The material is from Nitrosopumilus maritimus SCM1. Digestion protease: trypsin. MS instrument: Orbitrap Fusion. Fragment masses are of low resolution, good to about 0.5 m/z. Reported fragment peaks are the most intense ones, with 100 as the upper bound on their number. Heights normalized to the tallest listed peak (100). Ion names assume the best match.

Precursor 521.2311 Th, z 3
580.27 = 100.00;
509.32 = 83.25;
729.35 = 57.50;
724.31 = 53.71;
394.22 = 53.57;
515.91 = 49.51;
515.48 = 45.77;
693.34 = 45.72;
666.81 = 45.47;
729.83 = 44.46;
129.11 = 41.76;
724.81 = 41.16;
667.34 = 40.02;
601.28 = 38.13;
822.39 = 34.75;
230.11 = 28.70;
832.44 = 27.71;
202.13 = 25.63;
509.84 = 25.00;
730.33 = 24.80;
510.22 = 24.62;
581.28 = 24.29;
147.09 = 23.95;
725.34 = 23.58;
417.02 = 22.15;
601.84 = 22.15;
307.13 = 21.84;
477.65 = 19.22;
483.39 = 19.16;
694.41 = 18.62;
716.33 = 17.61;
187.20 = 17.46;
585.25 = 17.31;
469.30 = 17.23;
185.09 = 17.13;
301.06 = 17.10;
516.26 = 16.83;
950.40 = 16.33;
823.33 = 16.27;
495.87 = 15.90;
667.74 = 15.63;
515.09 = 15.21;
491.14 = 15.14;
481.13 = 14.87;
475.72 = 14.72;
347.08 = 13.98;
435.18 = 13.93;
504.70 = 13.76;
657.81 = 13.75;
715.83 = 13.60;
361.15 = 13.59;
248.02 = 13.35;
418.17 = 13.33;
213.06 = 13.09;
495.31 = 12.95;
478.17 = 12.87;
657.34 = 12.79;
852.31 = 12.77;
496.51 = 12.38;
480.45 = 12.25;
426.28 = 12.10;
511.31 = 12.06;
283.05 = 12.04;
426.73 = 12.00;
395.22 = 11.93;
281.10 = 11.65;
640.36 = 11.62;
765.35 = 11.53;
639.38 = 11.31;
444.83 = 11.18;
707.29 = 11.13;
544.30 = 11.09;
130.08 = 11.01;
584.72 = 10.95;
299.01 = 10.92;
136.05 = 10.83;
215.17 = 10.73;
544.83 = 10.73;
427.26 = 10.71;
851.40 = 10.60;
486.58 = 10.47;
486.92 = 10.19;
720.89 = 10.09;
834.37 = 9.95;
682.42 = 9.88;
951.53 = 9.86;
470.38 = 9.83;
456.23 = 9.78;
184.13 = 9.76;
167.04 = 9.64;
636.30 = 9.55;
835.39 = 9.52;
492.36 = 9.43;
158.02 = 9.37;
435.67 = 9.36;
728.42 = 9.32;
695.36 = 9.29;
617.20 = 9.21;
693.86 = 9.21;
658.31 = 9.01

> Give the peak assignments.
147.09 y1 +K, 307.13 y2 +C(cam), 394.22 y3 +S, 509.32 y4 +D, 580.27 y5 +A, 693.34 y6 +I, 822.39 y7 +E, 950.40 y8 +K, 475.72 y8++, 544.30 y9++ +H, 601.28 y10++ +N, 666.81 y11++ +M, 724.31 y12++ +D, 230.11 b2 +ND, 361.15 b3 +M, 435.18 b7++, 129.11 y1-H2O, 213.06 b2-NH3, 202.13 a2, 515.48 precursor-H2O+++, 395.22 y3 iso1, 581.28 y5 iso1, 823.33 y7 iso1, 951.53 y8 iso1

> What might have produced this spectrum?
NDMNHKEIADSC(cam)K, high

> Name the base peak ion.
That peak, m/z 580.27, is y5: the last 5 residues (ADSCK), charge 1+.

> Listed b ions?
b2, b3 and b7.

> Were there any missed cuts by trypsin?
1, namely after K6.